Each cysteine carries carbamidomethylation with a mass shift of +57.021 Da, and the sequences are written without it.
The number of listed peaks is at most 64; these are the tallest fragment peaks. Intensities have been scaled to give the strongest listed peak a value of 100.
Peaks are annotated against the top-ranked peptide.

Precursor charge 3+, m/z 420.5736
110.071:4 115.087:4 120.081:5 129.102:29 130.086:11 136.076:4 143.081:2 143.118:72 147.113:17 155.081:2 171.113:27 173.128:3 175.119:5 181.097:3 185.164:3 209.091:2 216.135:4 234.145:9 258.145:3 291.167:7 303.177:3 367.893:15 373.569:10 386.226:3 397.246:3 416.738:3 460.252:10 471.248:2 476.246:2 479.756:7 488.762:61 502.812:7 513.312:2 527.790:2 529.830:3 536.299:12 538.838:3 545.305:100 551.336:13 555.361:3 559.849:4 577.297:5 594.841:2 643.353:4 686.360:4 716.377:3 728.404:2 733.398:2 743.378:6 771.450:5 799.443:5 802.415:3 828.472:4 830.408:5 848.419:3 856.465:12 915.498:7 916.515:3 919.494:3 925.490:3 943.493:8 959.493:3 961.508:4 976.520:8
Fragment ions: 147.113 y1 +K, 234.145 y2 +S, 291.167 y3 +G, 476.246 y6 +GGA, 577.297 y7 +T, 733.398 y8 +R, 416.738 y9²⁺ +V, 919.494 y10 +S, 460.252 y10²⁺, 976.520 y11 +G, 488.762 y11²⁺, 545.305 y12²⁺ +L, 594.841 y13²⁺ +V, 171.113 b2 +AV, 129.102 y1-H2O, 130.086 y1-NH3, 216.135 y2-H2O, 959.493 y11-NH3, 479.756 y11-H2O²⁺, 536.299 y12-H2O²⁺, 143.118 a2, 258.145 int. LGS
Top candidate: AVLGSVRTGGAGSK (99%)
Modifications: none
Precursor error: -0.3 ppm
Bonds covered: 11 of 13

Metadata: The sample: run type: standard. Note that fragmentation was by HCD. Source: synthetic peptides.